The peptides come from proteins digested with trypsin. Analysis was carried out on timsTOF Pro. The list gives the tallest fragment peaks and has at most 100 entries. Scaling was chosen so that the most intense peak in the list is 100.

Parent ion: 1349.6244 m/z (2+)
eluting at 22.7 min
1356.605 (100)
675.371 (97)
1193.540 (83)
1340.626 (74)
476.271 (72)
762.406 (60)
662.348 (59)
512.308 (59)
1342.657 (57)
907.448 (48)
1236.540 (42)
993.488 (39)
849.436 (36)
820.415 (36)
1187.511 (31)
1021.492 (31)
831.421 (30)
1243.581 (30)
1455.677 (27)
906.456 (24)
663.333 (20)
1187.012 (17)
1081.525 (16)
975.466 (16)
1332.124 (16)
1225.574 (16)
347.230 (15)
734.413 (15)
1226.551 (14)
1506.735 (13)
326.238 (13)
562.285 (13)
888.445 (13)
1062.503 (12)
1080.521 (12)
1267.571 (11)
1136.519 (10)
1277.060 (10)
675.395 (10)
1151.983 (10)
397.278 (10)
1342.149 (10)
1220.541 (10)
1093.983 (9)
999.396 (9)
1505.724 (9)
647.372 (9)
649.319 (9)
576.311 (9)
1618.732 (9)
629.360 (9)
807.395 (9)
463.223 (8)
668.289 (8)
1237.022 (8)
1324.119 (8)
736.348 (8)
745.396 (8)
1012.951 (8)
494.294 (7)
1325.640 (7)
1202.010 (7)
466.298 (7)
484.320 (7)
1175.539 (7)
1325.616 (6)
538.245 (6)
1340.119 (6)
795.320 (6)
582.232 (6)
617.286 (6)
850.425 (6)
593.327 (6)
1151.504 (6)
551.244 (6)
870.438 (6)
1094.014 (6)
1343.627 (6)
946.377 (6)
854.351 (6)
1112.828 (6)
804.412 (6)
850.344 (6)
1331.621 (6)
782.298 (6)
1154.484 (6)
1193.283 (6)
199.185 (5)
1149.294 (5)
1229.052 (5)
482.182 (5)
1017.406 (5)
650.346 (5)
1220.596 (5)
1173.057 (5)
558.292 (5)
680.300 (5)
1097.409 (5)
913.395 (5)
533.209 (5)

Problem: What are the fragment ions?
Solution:
y3+ +SIK	347.230
y4+ +E	476.271
y5+ +W	662.348
y7+ +GT	820.415
y8+ +S	907.448
y9+ +N	1021.492
y10+ +D	1136.519
y11+ +G	1193.540
y12+ +Y	1356.605
y13+ +V	1455.677
y14+ +Y	1618.732
y20++	1093.983
y21++ +D	1151.504
y22++ +A	1187.012
y23++ +V	1236.540
b3+ +LIV	326.238
b4+ +A	397.278
b5+ +D	512.308
b6+ +Y	675.371
b7+ +S	762.406
b8+ +S	849.436
b9+ +G	906.456
b10+ +S	993.488
b11+ +S	1080.521
b12+ +Y	1243.581
b13+ +V	1342.657
b14+ +Y	1505.724
y6-H2O+	745.396
y11-H2O+	1175.539
b5-H2O+	494.294
b8-H2O+	831.421
b9-H2O+	888.445
b10-H2O+	975.466
b11-H2O+	1062.503
b12-H2O+	1225.574
a6+	647.372
a7+	734.413
prec-H2O++	1340.626
y22++ isotope	1187.511
b14+ isotope	1506.735

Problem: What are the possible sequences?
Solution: LIVADYSSGSSYVYGDNSGTWESIK [very strong]

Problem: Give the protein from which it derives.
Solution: Crh-like protein (DAPK24_041330, A0AAV5R867, Pichia kluyveri), residues 241 to 265.